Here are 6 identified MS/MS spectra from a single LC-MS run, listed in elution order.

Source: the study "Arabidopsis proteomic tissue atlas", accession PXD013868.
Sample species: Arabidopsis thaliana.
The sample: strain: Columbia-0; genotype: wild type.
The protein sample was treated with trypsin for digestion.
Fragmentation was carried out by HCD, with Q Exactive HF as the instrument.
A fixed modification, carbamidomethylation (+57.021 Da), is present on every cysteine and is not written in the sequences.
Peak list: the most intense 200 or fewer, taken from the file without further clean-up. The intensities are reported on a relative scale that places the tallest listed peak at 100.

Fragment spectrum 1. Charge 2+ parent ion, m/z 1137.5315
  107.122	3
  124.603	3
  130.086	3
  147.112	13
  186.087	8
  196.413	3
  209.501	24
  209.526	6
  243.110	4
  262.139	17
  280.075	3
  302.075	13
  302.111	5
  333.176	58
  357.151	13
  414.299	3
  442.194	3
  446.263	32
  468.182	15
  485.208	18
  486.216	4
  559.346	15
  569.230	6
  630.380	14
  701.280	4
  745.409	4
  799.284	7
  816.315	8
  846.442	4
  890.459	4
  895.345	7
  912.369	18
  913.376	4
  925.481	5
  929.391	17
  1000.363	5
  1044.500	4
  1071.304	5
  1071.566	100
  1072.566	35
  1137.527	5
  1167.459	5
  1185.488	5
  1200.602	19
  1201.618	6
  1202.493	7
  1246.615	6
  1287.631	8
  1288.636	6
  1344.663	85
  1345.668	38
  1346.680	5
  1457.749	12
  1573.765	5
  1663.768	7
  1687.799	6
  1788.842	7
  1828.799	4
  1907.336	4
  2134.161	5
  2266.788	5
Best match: NAGNQTDDIGSEPQTDALIADK with an M+1 precursor [99%]
Matched peaks: 130.09 (y1-NH3) | 147.11 (y1) | 186.09 (b2) | 243.11 (b3) | 262.14 (y2) | 333.18 (y3) | 357.15 (b4) | 442.19 (internal-SEPQ) | 446.26 (y4) | 468.18 (b5-NH3) | 485.21 (b5) | 486.22 (b5 isotope) | 559.35 (y5) | 569.23 (b6-NH3) | 630.38 (y6) | 701.28 (b7) | 745.41 (y7) | 799.28 (b8-NH3) | 816.32 (b8) | 846.44 (y8) | 912.37 (b9-NH3) | 913.38 (b9-NH3 isotope) | 929.39 (b9) | 1044.50 (y20^2+) | 1071.57 (y10) | 1072.57 (y10 isotope) | 1200.60 (y11) | 1202.49 (b12) | 1287.63 (y12) | 1288.64 (y12 isotope) | 1344.66 (y13) | 1345.67 (y13 isotope) | 1346.68 (y13 2nd isotope) | 1457.75 (y14) | 1687.80 (y16) | 1788.84 (y17)

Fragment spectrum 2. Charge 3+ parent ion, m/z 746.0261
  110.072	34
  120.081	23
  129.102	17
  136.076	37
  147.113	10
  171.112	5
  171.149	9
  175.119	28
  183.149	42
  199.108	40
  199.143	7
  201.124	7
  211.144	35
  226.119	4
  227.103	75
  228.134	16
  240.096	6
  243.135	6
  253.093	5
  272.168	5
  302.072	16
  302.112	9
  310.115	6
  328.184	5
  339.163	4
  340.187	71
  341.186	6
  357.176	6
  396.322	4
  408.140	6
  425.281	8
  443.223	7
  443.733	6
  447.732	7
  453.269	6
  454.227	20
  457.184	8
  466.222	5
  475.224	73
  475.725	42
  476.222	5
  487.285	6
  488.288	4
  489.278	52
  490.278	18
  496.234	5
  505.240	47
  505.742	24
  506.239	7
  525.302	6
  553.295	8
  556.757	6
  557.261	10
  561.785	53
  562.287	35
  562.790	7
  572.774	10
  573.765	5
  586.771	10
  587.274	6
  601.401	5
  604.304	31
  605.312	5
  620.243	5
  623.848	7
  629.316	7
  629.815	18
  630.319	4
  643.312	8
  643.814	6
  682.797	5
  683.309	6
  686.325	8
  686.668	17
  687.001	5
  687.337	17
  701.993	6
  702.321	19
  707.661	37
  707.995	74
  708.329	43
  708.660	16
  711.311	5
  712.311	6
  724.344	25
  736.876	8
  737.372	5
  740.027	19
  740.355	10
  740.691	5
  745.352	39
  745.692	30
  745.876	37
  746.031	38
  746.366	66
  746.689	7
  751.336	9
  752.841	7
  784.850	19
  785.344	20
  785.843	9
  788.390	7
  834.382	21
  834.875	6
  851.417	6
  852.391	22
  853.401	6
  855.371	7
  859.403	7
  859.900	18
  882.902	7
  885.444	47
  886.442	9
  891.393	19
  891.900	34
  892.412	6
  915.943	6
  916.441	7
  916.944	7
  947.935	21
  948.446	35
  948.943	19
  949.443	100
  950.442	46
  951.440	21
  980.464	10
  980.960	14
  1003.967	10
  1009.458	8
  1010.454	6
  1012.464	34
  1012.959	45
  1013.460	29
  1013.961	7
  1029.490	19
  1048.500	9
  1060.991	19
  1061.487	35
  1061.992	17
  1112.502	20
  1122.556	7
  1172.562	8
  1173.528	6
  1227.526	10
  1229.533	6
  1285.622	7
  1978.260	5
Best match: LPELNVFGHDYPTM[Oxidation]DGSAVR with an M+2 precursor [99%]
Matched peaks: 110.07 (imm H) | 120.08 (imm F) | 136.08 (imm Y) | 171.11 (internal-AV) | 175.12 (y1) | 183.15 (a2) | 199.11 (internal-PT) | 211.14 (b2) | 227.10 (internal-PE) | 228.13 (internal-LN) | 243.14 (internal-EL) | 253.09 (internal-HD) | 310.12 (internal-GHD) | 340.19 (b3) | 357.18 (internal-ELN) | 443.22 (y9-CH4SO^2+) | 453.27 (b4) | 454.23 (internal-PELN) | 457.18 (internal-FGHD) | 466.22 (y9-H2O^2+) | 475.22 (y9^2+) | 475.73 (y9^2+ isotope) | 489.28 (y5) | 490.28 (y5 isotope) | 553.30 (internal-PELNV) | 556.76 (y10^2+) | 557.26 (y10^2+ isotope) | 561.79 (b10^2+) | 562.29 (b10^2+ isotope) | 562.79 (b10^2+ 2nd isotope) | 604.30 (y6) | 605.31 (y6 isotope) | 643.31 (b11^2+) | 643.81 (b11^2+ isotope) | 682.80 (y12^2+) | 707.66 (y19^3+) | 708.00 (y19^3+ isotope) | 708.33 (y19^3+ 2nd isotope) | 708.66 (y19^3+ 3rd isotope) | 711.31 (y13^2+) | 745.35 (precursor^3+) | 745.69 (precursor^3+ isotope) | 746.03 (precursor^3+ 2nd isotope) | 746.37 (precursor^3+ 3rd isotope) | 751.34 (y7) | 752.84 (y14-CH4SO^2+) | 784.85 (y14^2+) | 785.34 (y14^2+ isotope) | 785.84 (y14^2+ 2nd isotope) | 788.39 (y8-CH4SO) | 834.38 (y15^2+) | 852.39 (y8) | 853.40 (y8 isotope) | 859.40 (y16-CH4SO^2+) | 859.90 (y16-CH4SO^2+ isotope) | 885.44 (y9-CH4SO) | 886.44 (y9-CH4SO isotope) | 891.39 (y16^2+) | 891.90 (y16^2+ isotope) | 915.94 (y17-CH4SO^2+) | 916.44 (y17-CH4SO^2+ isotope) | 916.94 (y17-CH4SO^2+ 2nd isotope) | 947.94 (y17^2+) | 949.44 (y9) | 950.44 (y9 isotope) | 951.44 (y9 2nd isotope) | 980.46 (y18-CH4SO^2+) | 980.96 (y18-CH4SO^2+ isotope) | 1012.46 (y18^2+) | 1012.96 (y18^2+ isotope) | 1013.46 (y18^2+ 2nd isotope) | 1013.96 (y18^2+ 3rd isotope) | 1048.50 (y10-CH4SO) | 1060.99 (y19^2+) | 1061.49 (y19^2+ isotope) | 1061.99 (y19^2+ 2nd isotope) | 1112.50 (y10) | 1122.56 (b10) | 1227.53 (y11) | 1285.62 (b11)

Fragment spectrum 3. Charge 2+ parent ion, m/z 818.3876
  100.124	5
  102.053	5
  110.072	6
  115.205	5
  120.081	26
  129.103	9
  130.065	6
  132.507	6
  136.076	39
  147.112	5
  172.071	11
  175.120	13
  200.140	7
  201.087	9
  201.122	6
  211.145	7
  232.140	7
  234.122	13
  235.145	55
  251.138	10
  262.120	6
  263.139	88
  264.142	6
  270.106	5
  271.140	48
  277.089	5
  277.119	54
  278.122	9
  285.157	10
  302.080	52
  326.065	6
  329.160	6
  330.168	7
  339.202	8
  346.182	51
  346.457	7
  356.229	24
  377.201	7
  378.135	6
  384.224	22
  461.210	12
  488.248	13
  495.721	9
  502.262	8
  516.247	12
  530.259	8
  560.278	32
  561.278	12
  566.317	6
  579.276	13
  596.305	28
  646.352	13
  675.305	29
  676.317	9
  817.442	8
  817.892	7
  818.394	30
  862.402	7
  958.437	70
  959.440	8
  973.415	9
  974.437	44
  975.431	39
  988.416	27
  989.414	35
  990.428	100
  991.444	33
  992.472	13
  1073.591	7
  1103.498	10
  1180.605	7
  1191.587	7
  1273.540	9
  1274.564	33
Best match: VYVGNLPW[Dioxidation]DVDNGR [90%]
Matched peaks: 136.08 (imm Y) | 172.07 (internal-GN) | 175.12 (y1) | 211.15 (internal-LP) | 232.14 (y2) | 235.15 (a2) | 263.14 (b2) | 264.14 (b2 isotope) | 271.14 (internal-VGN) | 285.16 (internal-GNL) | 329.16 (y3-NH3) | 346.18 (y3) | 384.22 (internal-VGNL) | 461.21 (y4) | 495.72 (y8^2+) | 516.25 (b5-NH3) | 560.28 (y5) | 561.28 (y5 isotope) | 646.35 (b6) | 675.31 (y6) | 818.39 (precursor^2+) | 973.42 (y8-NH3) | 990.43 (y8) | 1103.50 (y9) | 1274.56 (y11)

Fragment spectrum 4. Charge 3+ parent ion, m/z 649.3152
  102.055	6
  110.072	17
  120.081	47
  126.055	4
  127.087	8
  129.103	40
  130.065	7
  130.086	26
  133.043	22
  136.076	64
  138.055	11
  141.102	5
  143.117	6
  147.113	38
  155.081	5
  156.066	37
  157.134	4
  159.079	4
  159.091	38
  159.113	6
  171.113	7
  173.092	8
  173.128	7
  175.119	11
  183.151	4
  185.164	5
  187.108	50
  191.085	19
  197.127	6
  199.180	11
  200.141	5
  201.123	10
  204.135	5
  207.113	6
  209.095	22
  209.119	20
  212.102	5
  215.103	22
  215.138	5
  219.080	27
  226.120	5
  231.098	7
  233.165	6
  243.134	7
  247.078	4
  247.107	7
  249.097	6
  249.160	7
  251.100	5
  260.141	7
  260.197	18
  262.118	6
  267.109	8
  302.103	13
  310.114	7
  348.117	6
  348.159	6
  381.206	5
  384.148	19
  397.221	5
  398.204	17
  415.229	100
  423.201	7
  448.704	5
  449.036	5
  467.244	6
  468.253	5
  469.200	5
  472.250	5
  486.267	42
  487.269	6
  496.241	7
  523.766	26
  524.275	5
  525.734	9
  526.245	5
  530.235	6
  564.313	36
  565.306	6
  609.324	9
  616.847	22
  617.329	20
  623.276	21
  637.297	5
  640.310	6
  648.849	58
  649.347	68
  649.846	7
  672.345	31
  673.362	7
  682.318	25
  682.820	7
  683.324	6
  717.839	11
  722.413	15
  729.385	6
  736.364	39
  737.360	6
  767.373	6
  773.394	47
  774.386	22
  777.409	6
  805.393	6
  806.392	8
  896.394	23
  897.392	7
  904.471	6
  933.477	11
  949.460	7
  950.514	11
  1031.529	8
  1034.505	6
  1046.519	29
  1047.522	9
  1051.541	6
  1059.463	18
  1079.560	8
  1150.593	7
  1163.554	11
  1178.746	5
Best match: GDHLEAICYLTWAPNGK with an M+1 precursor [99%]
Matched peaks: 102.06 (imm E) | 110.07 (imm H) | 129.10 (y1-H2O) | 130.09 (y1-NH3) | 133.04 (imm C(cam)) | 136.08 (imm Y) | 147.11 (y1) | 159.09 (imm W) | 187.11 (y2-NH3) | 197.13 (internal-LT-H2O) | 204.14 (y2) | 212.10 (b4^2+) | 215.14 (internal-LT) | 243.13 (internal-LE) | 310.11 (b3) | 397.22 (y4-H2O) | 398.20 (y4-NH3) | 415.23 (y4) | 423.20 (b4) | 448.70 (b8^2+) | 486.27 (y5) | 487.27 (y5 isotope) | 530.24 (b9^2+) | 623.28 (b6) | 637.30 (b11^2+) | 672.35 (y6) | 736.36 (b7) | 773.39 (y7) | 805.39 (b14-H2O^2+) | 896.39 (b8) | 897.39 (b8 isotope) | 1031.53 (y9-H2O) | 1059.46 (b9)

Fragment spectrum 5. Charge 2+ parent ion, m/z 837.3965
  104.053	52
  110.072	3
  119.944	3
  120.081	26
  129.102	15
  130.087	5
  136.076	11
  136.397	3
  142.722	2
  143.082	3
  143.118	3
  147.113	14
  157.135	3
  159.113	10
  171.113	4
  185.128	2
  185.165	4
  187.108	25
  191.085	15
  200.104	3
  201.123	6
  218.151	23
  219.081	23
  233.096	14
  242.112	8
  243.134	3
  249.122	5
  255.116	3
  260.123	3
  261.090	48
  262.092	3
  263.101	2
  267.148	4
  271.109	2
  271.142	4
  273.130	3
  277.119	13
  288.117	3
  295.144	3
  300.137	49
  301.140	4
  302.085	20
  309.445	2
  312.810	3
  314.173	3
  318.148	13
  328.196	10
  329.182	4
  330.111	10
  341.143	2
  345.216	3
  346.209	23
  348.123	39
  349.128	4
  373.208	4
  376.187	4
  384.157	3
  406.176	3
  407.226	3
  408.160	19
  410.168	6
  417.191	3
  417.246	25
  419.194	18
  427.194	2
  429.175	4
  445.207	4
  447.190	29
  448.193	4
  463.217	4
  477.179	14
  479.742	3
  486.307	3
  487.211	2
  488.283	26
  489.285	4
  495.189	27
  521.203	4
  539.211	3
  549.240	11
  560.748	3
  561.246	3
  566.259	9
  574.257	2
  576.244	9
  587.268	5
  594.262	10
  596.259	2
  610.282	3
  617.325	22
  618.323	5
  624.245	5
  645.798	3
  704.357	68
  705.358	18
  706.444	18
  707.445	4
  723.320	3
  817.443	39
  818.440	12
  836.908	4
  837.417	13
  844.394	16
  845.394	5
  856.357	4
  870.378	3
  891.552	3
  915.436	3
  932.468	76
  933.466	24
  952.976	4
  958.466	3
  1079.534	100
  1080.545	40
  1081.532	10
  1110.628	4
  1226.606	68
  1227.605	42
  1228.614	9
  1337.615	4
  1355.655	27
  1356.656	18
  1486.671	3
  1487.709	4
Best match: VSMEFFDLSEAAQAK with an M+1 precursor [85%]; other [15%]
Matched peaks: 104.05 (imm M) | 120.08 (imm F) | 129.10 (y1-H2O) | 130.09 (y1-NH3) | 143.08 (internal-AA) | 147.11 (y1) | 159.11 (a2) | 187.11 (b2) | 191.09 (internal-SM-CO) | 200.10 (internal-AQ) | 201.12 (y2-NH3) | 218.15 (y2) | 219.08 (internal-SM) | 233.10 (internal-ME-CO) | 249.12 (internal-EF-CO) | 261.09 (internal-ME) | 262.09 (internal-ME isotope) | 263.10 (internal-FD) | 267.15 (internal-FF-CO) | 271.14 (internal-AAQ) | 277.12 (internal-EF) | 288.12 (internal-SEA) | 295.14 (internal-FF) | 300.14 (b3-H2O) | 301.14 (b3-H2O isotope) | 318.15 (b3) | 328.20 (y3-H2O) | 329.18 (y3-NH3) | 330.11 (internal-SME-H2O) | 346.21 (y3) | 348.12 (internal-SME) | 349.13 (internal-SME isotope) | 376.19 (internal-FDL) | 408.16 (internal-MEF) | 410.17 (internal-FFD) | 417.25 (y4) | 419.19 (a4) | 429.18 (b4-H2O) | 447.19 (b4) | 448.19 (b4 isotope) | 463.22 (internal-FDLS) | 488.28 (y5) | 489.29 (y5 isotope) | 495.19 (internal-SMEF) | 539.21 (internal-EFFD) | 576.24 (b5-H2O) | 594.26 (b5) | 617.33 (y6) | 618.32 (y6 isotope) | 704.36 (y7) | 705.36 (y7 isotope) | 723.32 (b6-H2O) | 817.44 (y8) | 818.44 (y8 isotope) | 856.36 (b7) | 915.44 (y9-NH3) | 932.47 (y9) | 933.47 (y9 isotope) | 1079.53 (y10) | 1080.55 (y10 isotope) | 1226.61 (y11) | 1227.61 (y11 isotope) | 1228.61 (y11 2nd isotope) | 1355.66 (y12) | 1356.66 (y12 isotope)

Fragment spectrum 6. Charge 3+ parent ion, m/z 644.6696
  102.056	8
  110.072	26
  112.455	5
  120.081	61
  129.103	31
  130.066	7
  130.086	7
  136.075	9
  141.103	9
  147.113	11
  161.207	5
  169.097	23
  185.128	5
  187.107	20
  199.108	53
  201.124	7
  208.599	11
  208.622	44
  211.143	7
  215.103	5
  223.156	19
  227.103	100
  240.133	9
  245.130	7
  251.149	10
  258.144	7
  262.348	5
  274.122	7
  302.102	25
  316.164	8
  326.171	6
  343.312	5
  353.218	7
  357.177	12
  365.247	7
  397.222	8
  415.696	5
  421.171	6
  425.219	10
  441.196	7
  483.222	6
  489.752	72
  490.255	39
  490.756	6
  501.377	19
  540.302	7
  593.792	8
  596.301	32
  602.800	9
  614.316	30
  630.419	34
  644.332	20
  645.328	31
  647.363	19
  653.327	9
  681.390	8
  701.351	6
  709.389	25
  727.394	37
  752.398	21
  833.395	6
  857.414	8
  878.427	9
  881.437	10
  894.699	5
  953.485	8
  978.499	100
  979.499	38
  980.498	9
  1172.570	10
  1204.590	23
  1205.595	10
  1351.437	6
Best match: EKDAGILPEPEVDLFMK with an M+1 precursor [99%]
Matched peaks: 102.06 (a1) | 120.08 (imm F) | 129.10 (y1-H2O) | 130.09 (y1-NH3) | 147.11 (y1) | 187.11 (internal-VD-CO) | 199.11 (internal-PE-CO) | 211.14 (internal-LP) | 215.10 (internal-VD) | 227.10 (internal-PE) | 240.13 (b2-H2O) | 258.14 (b2) | 326.17 (internal-PEV) | 357.18 (internal-DAGI) | 425.22 (y3) | 441.20 (internal-PEVD) | 483.22 (b5-H2O) | 489.75 (y8^2+) | 490.26 (y8^2+ isotope) | 490.76 (y8^2+ 2nd isotope) | 593.79 (y10-H2O^2+) | 596.30 (b6-H2O) | 602.80 (y10^2+) | 614.32 (b6) | 644.33 (precursor^3+) | 653.33 (y5) | 701.35 (internal-PEVDLF) | 709.39 (b7-H2O) | 727.39 (b7) | 752.40 (y6) | 881.44 (y7) | 953.49 (b9) | 978.50 (y8) | 979.50 (y8 isotope) | 980.50 (y8 2nd isotope) | 1204.59 (y10) | 1205.60 (y10 isotope)